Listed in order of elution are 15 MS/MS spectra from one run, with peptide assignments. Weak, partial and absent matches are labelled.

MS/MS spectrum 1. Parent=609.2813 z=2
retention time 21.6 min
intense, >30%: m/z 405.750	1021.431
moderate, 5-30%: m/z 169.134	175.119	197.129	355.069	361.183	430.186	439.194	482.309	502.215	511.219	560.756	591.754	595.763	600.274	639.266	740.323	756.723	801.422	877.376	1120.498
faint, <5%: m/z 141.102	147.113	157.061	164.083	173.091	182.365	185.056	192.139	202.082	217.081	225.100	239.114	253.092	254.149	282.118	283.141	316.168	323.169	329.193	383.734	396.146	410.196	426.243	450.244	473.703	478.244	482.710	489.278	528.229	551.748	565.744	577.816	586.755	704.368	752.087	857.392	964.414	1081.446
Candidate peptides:
- PVGSHTYDGER (confidence 99%)
Elemental formula: C51H76N16O19
Peak labels:
a2: 169.134
y1: 175.119
b2: 197.129
internal SH: 225.100
internal HT: 239.114
b3: 254.149
internal GSH: 282.118
b4-H2O: 323.169
y3: 361.183
y7-H2O^2+: 430.186
y7^2+: 439.194
a5: 450.244
y8-H2O^2+: 473.703
b5: 478.244
y8^2+: 482.710
y9-H2O^2+: 502.215
y9^2+: 511.219
y10-H2O^2+: 551.748
y10^2+: 560.756
precursor-H2O^2+: 600.274
y5: 639.266
y6: 740.323
b8: 857.392
y7: 877.376
y8: 964.414
y9: 1021.431
y10: 1120.498

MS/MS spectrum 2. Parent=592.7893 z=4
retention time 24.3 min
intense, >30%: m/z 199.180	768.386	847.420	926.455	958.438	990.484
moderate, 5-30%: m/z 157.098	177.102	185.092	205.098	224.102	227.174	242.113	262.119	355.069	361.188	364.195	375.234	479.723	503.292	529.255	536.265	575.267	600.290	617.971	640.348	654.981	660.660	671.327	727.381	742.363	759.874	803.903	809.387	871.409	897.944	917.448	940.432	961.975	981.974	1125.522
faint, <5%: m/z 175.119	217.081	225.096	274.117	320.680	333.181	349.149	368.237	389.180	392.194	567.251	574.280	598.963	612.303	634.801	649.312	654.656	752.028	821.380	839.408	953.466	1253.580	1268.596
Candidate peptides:
- SQ(+0.98)THRNEDSKLISEAAAHMNK (confidence 45%)
- SQTHRN(+0.98)EDSKLISEAAAHMNK (confidence 40%)
Peak labels under the best match:
b2: 217.081
y3: 392.194
y9^2+: 479.723
y4: 529.255
y10^2+: 536.265
y5: 600.290
b11^2+: 649.312
y6: 671.327
y7: 742.363
y8: 871.409
y9-H2O: 940.432
y9: 958.438

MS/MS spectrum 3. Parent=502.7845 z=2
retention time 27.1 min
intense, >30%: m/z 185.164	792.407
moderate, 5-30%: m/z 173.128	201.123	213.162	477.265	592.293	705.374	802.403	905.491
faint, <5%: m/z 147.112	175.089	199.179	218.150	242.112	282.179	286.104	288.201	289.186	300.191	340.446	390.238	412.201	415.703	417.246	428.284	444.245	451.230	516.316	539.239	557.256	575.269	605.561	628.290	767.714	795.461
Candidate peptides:
- VLSLDSTAAK (confidence 99%)
Elemental formula: C43H77N11O16
Peak labels:
y1: 147.112
a2: 185.164
y2-NH3: 201.123
b2: 213.162
y2: 218.150
b3-H2O: 282.179
y3: 289.186
b3: 300.191
y4: 390.238
y9-H2O^2+: 444.245
y5: 477.265
y6-NH3: 575.269
y6: 592.293
y7: 705.374
y8: 792.407
y9: 905.491

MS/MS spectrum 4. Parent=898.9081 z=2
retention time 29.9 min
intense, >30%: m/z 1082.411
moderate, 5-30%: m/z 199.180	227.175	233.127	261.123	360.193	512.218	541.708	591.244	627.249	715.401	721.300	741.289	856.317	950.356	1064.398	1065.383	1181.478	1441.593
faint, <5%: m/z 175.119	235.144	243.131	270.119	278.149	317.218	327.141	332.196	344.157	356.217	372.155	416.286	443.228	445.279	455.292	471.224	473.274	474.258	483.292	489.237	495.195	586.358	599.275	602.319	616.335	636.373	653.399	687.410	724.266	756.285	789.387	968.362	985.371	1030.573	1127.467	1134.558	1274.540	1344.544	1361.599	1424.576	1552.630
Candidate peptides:
- LLEPYVPEDNN(+0.98)GQGHN (confidence 99%)
Elemental formula: C77H113N21O29
Peak labels:
a2: 199.180
b2: 227.175
internal PY-CO: 233.127
internal LE: 243.131
internal PY: 261.123
y2: 270.119
y3: 327.141
b3: 356.217
internal PYV: 360.193
y5-NH3: 495.195
y5: 512.218
y10^2+: 541.708
y11^2+: 591.244
b5: 616.335
y6: 627.249
a6: 687.410
b6: 715.401
y13^2+: 721.300
y7-NH3: 724.266
y7: 741.289
y8: 856.317
y10-H2O: 1064.398
y10-NH3: 1065.383
y10: 1082.411
y11: 1181.478
y12: 1344.544
y13-NH3: 1424.576
y13: 1441.593
y14-H2O: 1552.630

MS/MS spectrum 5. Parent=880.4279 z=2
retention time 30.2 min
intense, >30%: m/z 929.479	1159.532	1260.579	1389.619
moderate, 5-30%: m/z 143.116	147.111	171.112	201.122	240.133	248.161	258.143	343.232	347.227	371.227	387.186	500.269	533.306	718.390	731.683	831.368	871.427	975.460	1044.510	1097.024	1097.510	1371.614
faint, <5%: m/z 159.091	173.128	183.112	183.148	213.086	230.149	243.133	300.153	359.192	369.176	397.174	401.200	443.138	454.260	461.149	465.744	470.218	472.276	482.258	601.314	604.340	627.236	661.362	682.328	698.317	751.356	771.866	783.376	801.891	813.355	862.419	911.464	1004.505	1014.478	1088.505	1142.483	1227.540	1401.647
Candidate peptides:
- LSGLETDDPNGGAWVTK (confidence 99%)
Elemental formula: C76H118N20O28
Peak labels:
internal GL-CO: 143.116
y1: 147.111
imm(W): 159.091
internal GL: 171.112
a2: 173.128
b2-H2O: 183.112
b2: 201.122
internal DP: 213.086
a3: 230.149
b3-H2O: 240.133
internal LE: 243.133
y2: 248.161
b3: 258.143
internal GLE: 300.153
a4: 343.232
y3: 347.227
b4: 371.227
internal SGLE: 387.186
internal GLET: 401.200
internal ETDD: 461.149
a5: 472.276
b5-H2O: 482.258
b5: 500.269
y4: 533.306
b6: 601.314
y5: 604.340
y6: 661.362
y7: 718.390
b8-H2O: 813.355
b8: 831.368
y9-H2O: 911.464
y9: 929.479
y10: 1044.510
y11: 1159.532
b13: 1227.540
y12: 1260.579
y13-H2O: 1371.614
y13: 1389.619

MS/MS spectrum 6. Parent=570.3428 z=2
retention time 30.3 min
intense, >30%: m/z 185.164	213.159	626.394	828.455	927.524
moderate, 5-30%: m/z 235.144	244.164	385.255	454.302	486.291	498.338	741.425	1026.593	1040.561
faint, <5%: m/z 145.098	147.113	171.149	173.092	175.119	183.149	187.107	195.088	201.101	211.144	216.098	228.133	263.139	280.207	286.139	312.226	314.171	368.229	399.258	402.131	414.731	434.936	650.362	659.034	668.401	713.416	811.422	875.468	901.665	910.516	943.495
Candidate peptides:
- IVVSN(+0.98)QLPLR (confidence 98%)
Elemental formula: C51H90N14O15
Peak labels:
y1: 175.119
internal LP-CO: 183.149
a2: 185.164
internal VS: 187.107
internal LP: 211.144
b2: 213.159
b3: 312.226
y3-NH3: 368.229
y3: 385.255
b4: 399.258
y7^2+: 414.731
y4: 498.338
y5: 626.394
y6: 741.425
y7-NH3: 811.422
y7: 828.455
y8: 927.524
y9: 1026.593

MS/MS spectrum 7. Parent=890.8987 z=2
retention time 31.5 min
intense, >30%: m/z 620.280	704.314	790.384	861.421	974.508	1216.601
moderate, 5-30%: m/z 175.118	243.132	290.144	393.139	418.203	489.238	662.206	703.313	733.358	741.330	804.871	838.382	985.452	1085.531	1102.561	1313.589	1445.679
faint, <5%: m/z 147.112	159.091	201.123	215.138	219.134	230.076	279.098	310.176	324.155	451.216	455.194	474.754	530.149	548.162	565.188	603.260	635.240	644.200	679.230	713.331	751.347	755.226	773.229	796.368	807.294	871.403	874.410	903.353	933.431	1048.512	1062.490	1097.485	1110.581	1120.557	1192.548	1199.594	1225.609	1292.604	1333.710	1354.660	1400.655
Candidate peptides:
- GDYN(+0.98)NNQLAGLMAQDR (confidence 65%)
- GDYNN(+0.98)NQLAGLMAQDR (confidence 30%)
Peak labels under the best match:
y1: 175.118
internal N(+0.98)N: 230.076
internal DY: 279.098
y2: 290.144
internal YN(+0.98)N: 393.139
y3: 418.203
y4: 489.238
b5-NH3: 548.162
b5: 565.188
y5-NH3: 603.260
y5: 620.280
b6-NH3: 662.206
b6: 679.230
y6: 733.358
y7: 790.384
y14-NH3^2+: 796.368
y14^2+: 804.871
b7: 807.294
y8: 861.421
b8-NH3: 903.353
y9: 974.508
y10-NH3: 1085.531
y10: 1102.561
y11-NH3: 1199.594
y11: 1216.601
y13: 1445.679

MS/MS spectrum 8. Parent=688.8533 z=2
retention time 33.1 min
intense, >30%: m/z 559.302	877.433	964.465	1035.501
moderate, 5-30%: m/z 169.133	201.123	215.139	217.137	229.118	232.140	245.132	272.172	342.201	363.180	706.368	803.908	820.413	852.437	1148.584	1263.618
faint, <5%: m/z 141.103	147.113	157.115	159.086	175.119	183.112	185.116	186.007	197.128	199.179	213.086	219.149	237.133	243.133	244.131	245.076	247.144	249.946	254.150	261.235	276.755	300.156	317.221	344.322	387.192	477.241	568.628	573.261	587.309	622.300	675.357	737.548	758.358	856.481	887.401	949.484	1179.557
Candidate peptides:
- LDLASGNFPVMGR (confidence 99%)
Elemental formula: C60H97N17O18S
Taxon: Arabidopsis thaliana
Peak labels:
internal PV-CO: 169.133
y1: 175.119
internal PV: 197.128
a2: 201.123
b2: 229.118
y2: 232.140
internal DLA: 300.156
b3: 342.201
y3: 363.180
y5: 559.302
y6: 706.368
y7: 820.413
y8: 877.433
y9: 964.465
y10: 1035.501
y11: 1148.584
y12: 1263.618

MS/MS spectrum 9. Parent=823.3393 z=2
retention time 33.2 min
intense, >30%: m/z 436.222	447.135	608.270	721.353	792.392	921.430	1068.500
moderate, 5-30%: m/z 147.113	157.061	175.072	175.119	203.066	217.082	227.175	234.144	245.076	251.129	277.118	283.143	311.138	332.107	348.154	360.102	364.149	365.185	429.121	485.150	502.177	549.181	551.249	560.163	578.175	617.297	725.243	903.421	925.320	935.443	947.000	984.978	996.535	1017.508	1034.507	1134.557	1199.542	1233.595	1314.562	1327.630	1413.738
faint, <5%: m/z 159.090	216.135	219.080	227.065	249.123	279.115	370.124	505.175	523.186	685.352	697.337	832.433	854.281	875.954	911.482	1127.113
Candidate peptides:
- SDEDMFEAIGN(+0.98)AMSK (confidence 99%)
Elemental formula: C67H104N16O28S2
Taxon: Arabidopsis thaliana
Peak labels:
y1: 147.113
a2: 175.072
b2: 203.066
y2-H2O: 216.135
internal DE-CO: 217.082
internal MS: 219.080
internal DE-H2O: 227.065
y2: 234.144
internal DE: 245.076
internal FE-CO: 249.123
internal FE: 277.118
internal MF: 279.115
b3: 332.107
y3-NH3: 348.154
internal DED: 360.102
y3: 365.185
b4-H2O: 429.121
y4: 436.222
b4: 447.135
internal EDMF: 523.186
y5: 551.249
b5-H2O: 560.163
b5: 578.175
y6: 608.270
y7: 721.353
b6: 725.243
y8: 792.392
b7: 854.281
y9-H2O: 903.421
y9: 921.430
b8: 925.320
y10: 1068.500
y11: 1199.542
y12: 1314.562

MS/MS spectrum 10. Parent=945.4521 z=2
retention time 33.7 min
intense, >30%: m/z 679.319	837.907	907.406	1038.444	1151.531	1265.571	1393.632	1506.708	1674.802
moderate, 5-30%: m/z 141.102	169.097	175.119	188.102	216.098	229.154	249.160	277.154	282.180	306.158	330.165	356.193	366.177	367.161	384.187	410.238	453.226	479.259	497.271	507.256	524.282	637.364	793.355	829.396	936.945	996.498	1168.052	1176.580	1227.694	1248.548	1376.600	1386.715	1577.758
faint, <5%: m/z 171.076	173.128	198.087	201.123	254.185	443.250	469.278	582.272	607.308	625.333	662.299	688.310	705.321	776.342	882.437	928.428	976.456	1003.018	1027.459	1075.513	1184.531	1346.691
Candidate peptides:
- NTPAIQNLMNNPEFMR (confidence 99%)
Elemental formula: C80H128N24O25S2
Peak labels:
internal PA-CO: 141.102
internal PA: 169.097
y1: 175.119
a2: 188.102
b2-H2O: 198.087
b2: 216.098
internal PAI: 282.180
y2: 306.158
a4: 356.193
b4-H2O: 366.177
b4-NH3: 367.161
b4: 384.187
internal PAIQ: 410.238
y3: 453.226
a5: 469.278
b5-H2O: 479.259
b5: 497.271
internal PAIQN: 524.282
y4: 582.272
b6: 625.333
internal PAIQNL: 637.364
y5-NH3: 662.299
y5: 679.319
y11-H2O^2+: 688.310
y6-NH3: 776.342
y6: 793.355
y14-NH3^2+: 829.396
y14^2+: 837.907
y7: 907.406
precursor-NH3^2+: 936.945
y8: 1038.444
y9: 1151.531
y10-NH3: 1248.548
y10: 1265.571
y11-NH3: 1376.600
y11: 1393.632
y12: 1506.708
y13: 1577.758
y14: 1674.802

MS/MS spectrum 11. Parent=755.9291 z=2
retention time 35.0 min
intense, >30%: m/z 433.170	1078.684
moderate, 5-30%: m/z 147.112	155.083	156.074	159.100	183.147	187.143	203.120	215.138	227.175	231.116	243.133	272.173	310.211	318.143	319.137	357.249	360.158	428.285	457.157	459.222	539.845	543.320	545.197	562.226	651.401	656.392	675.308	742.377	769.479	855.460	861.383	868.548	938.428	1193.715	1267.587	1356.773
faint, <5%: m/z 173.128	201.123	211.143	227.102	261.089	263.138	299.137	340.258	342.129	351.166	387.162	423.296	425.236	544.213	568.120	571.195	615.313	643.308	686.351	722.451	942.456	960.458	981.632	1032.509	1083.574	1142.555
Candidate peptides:
- PGYDPIVLIDAPLK (confidence 99%)
Elemental formula: C72H115N15O20
Peak labels:
y1: 147.112
b2: 155.083
internal PI-CO: 183.147
internal PI: 211.143
internal LI: 227.175
internal PIV: 310.211
b3: 318.143
y3: 357.249
internal PIVL: 423.296
internal DPIV: 425.236
y4: 428.285
b4: 433.170
y10^2+: 539.845
y5: 543.320
a6: 615.313
b6: 643.308
internal PIVLID: 651.401
y6: 656.392
b7: 742.377
y7: 769.479
b8: 855.460
y8: 868.548
y9: 981.632
y10: 1078.684
b10: 1083.574
y11: 1193.715
y12: 1356.773

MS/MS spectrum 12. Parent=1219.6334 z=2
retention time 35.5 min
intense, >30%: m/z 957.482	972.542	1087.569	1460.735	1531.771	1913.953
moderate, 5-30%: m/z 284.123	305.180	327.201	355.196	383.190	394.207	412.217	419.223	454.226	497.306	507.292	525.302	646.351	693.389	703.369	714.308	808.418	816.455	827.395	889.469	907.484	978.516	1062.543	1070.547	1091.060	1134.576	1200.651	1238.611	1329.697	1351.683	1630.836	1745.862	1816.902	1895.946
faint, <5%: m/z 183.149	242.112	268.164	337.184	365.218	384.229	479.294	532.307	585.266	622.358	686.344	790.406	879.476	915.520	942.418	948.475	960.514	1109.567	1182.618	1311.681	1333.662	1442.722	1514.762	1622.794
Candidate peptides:
- GLSGPLPADVAMELN(+0.98)GVLGNLNGTK (confidence 99%)
Elemental formula: C105H176N28O36S
Taxon: Arabidopsis thaliana
Peak labels:
internal SGP: 242.112
internal GPL: 268.164
internal PAD: 284.123
y3: 305.180
internal GVLG: 327.201
internal LSGP: 355.196
internal GPLP: 365.218
internal PADV: 383.190
b5-H2O: 394.207
b5: 412.217
y4: 419.223
internal PADVA: 454.226
a6: 497.306
b6-H2O: 507.292
b6: 525.302
y5: 532.307
internal PADVAM: 585.266
b7: 622.358
y6: 646.351
y7-NH3: 686.344
b8: 693.389
y7: 703.369
b9-H2O: 790.406
b9: 808.418
y8: 816.455
b10-H2O: 889.469
b10: 907.484
y9: 915.520
y19-H2O^2+: 948.475
y19^2+: 957.482
b11-H2O: 960.514
y10: 972.542
b11: 978.516
y21^2+: 1062.543
y11-NH3: 1070.547
y11: 1087.569
y22^2+: 1091.060
b12: 1109.567
y23^2+: 1134.576
y12: 1200.651
b13: 1238.611
y13-H2O: 1311.681
y13: 1329.697
b14: 1351.683
y14-H2O: 1442.722
y14: 1460.735
y15: 1531.771
b17: 1622.794
y16: 1630.836
y17: 1745.862
y18: 1816.902
y19-H2O: 1895.946
y19: 1913.953

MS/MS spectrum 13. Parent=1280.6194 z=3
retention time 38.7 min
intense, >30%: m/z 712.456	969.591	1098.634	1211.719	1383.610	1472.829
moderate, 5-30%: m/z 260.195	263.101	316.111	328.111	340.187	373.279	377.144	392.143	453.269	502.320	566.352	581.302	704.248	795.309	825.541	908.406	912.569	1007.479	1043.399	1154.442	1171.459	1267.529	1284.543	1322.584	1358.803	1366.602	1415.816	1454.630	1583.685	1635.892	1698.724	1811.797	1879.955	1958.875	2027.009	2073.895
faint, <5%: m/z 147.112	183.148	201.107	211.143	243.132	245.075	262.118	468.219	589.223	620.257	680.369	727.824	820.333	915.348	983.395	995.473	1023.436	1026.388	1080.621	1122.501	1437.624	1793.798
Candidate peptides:
- GGFDPDDPNQQIVAEDIFDEYGGFLEGSIPIEILK picked at isotope +2 (confidence 50%)
- GGFDPDDPNQQIVAEDIFDEYGGFLEGSIPIELLK picked at isotope +2 (confidence 50%)
Peak labels under the best match:
y1: 147.112
internal IP-CO: 183.148
internal IP: 211.143
internal LE: 243.132
internal ED: 245.075
y2: 260.195
b3: 262.118
internal FD: 263.101
internal AED: 316.111
internal DPD: 328.111
internal PIE: 340.187
y3: 373.279
b4: 377.144
internal FDE: 392.143
internal IPIE: 453.269
internal PNQQ: 468.219
y4: 502.320
internal PIEIL: 566.352
internal PNQQI: 581.302
b6: 589.223
internal PNQQIV: 680.369
b7: 704.248
y6: 712.456
y7: 825.541
y8: 912.569
b9: 915.348
y9: 969.591
b10: 1043.399
y10-H2O: 1080.621
y10: 1098.634
b11-NH3: 1154.442
b11: 1171.459
y11: 1211.719
b12: 1284.543
b13: 1383.610
y13: 1415.816
b14-NH3: 1437.624
y14: 1472.829
b15: 1583.685
y15: 1635.892
b16: 1698.724
b17-H2O: 1793.798
b17: 1811.797
y17: 1879.955
b18: 1958.875
b19: 2073.895

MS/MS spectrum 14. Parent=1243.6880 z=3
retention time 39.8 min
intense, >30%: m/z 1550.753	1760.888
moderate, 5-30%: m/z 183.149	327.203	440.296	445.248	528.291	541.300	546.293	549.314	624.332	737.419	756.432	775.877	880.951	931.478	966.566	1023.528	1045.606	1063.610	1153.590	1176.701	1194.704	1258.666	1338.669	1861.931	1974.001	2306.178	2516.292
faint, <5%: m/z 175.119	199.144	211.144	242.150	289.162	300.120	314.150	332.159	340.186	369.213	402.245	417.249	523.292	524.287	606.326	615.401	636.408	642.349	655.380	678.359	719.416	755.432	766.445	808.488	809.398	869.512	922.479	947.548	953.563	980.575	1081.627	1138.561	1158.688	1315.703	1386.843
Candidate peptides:
- VVQIPVTAATTIP(+15.99)IPSFLTPIPDSLDTLMEFINR picked at isotope +3 (confidence 90%)
Elemental formula: C171H277N39O51S
Peak labels:
y1: 175.119
internal IP-CO: 183.149
b2: 199.144
internal IP: 211.144
internal QI: 242.150
y2: 289.162
internal PDS: 300.120
internal PSF-H2O: 314.150
b3: 327.203
internal PSF: 332.159
internal PVTA: 369.213
y3: 402.245
internal PVTAAT: 541.300
internal PSFLT: 546.293
y4: 549.314
b6: 636.408
y5: 678.359
y13^2+: 775.877
b8: 808.488
y6: 809.398
y15^2+: 880.951
y7: 922.479
y16^2+: 931.478
b10: 980.575
y8: 1023.528
b11-H2O: 1063.610
b11: 1081.627
y9: 1138.561
y20^2+: 1153.590
b12-H2O: 1176.701
b12: 1194.704
y11: 1338.669
y13: 1550.753
y15: 1760.888
y16: 1861.931
y20: 2306.178

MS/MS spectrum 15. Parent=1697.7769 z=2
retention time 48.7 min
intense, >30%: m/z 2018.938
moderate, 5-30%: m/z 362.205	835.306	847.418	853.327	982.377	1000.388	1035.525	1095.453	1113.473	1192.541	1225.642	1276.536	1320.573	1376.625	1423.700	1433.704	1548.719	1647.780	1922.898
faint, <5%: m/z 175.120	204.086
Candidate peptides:
- DGFSSETEFLYVGSLNVDIETNEQEEVSQK picked at isotope +1 (confidence 90%)
Elemental formula: C146H221N35O58
Peak labels:
y3: 362.205
b8-H2O: 835.306
y7: 847.418
b8: 853.327
b9-H2O: 982.377
b9: 1000.388
b10-H2O: 1095.453
b10: 1113.473
b11: 1276.536
y11: 1320.573
y12: 1433.704
y13: 1548.719
y14: 1647.780
y18: 2018.938

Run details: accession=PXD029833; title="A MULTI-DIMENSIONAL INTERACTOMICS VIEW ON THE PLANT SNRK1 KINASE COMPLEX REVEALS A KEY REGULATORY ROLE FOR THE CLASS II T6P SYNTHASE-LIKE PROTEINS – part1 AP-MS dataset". In terms of species, the sample is from Arabidopsis thaliana. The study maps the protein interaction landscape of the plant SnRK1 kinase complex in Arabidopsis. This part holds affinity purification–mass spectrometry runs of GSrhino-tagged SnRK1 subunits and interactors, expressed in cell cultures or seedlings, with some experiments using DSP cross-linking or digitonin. enzyme=trypsin.